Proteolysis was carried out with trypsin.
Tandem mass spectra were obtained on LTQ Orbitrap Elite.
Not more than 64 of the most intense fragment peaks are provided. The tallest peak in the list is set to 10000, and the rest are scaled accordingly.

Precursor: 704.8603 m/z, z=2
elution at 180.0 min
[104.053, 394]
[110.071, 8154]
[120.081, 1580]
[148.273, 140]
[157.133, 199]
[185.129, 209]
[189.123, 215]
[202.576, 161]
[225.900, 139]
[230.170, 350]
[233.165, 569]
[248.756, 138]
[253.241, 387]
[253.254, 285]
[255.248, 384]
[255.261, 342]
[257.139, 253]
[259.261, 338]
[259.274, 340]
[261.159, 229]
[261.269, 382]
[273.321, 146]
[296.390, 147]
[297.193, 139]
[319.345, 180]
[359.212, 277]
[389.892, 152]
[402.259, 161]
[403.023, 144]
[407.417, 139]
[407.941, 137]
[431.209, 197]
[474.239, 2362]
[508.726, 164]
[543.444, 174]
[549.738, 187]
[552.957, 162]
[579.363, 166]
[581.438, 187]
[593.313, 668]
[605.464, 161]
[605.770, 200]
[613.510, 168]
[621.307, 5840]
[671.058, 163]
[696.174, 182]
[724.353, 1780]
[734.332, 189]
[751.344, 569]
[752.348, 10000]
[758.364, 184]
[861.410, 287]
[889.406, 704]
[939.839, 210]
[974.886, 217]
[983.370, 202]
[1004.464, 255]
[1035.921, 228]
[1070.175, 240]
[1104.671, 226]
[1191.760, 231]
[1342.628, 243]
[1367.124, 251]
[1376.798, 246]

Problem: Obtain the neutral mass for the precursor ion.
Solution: 1407.706 Da, calculated as (m/z − 1.00728) × 2.

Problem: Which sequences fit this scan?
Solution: [+229.1629]-EDFMHFLAIG, probability 90%

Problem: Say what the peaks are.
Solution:
104.053: imm. M
110.071: imm. H
120.081: imm. F
157.133: internal-LA-CO
185.129: internal-LA
189.123: y2
230.170: tag ion
233.165: internal-FL-CO
261.159: internal-FL
359.212: b1
474.239: b2
593.313: a3
621.307: b3
724.353: a4
734.332: b4-H2O
752.348: b4
861.410: a5
889.406: b5

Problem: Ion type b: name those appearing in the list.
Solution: b1, b2, b3, b4 and b5.

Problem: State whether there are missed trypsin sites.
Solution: None were missed.

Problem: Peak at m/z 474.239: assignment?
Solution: mz=474.239; ion=b2; description=the first 2 residues (ED), charge 1+